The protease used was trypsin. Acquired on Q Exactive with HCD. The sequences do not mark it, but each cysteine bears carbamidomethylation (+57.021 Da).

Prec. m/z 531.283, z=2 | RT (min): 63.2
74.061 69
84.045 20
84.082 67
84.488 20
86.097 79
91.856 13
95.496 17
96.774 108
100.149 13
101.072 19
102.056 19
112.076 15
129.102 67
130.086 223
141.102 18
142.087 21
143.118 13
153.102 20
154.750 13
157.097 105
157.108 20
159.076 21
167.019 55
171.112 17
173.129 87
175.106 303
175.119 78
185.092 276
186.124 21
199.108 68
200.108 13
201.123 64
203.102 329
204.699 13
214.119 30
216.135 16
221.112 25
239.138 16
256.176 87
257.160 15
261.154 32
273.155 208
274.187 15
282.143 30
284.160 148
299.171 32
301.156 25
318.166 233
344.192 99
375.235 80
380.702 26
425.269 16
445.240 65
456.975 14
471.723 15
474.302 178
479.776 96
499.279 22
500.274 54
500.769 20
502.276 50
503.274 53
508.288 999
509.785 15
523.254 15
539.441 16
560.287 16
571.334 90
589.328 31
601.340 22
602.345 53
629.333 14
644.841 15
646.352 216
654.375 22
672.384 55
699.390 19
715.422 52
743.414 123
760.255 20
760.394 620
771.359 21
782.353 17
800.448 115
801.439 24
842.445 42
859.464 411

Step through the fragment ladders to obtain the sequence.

Taking the precursor at m/z 531.283 with its charge of 2+, we get a neutral mass of 1060.551 Da.

y series, C-terminal residue first, counted from water plus a proton (19.018):
y1 175.119: +156.101 = R
y2 274.187: +99.068 = V
y3 375.235: +101.048 = T
y4 474.302: +99.067 = V
y5 589.328: +115.026 = D
y6 646.352: +57.024 = G
y7 760.394: +114.042 = N
y8 859.464: +99.070 = V
Last y ion to whole peptide (MH+): 202.09 = a mass that would fit A + M, or T + T

From these steps alone: [202.09 Da]VNGDVTVR.

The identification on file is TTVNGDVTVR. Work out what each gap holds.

The gap of 202.09 is TT, calculated 202.095.
Whole peptide: calculated 1060.551 Da, measured 1060.551.

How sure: firm
Annotation: {"175.119": "y1", "274.187": "y2", "375.235": "y3", "474.302": "y4", "589.328": "y5", "646.352": "y6", "760.394": "y7", "380.702": "y7++", "859.464": "y8", "203.102": "b2", "157.108": "y1-H2O", "256.176": "y2-H2O", "257.160": "y2-NH3", "185.092": "b2-H2O", "284.160": "b3-H2O", "74.061": "a1", "175.106": "a2", "173.129": "internal TV-CO", "186.124": "internal VN-CO", "201.123": "internal TV", "214.119": "internal VN"}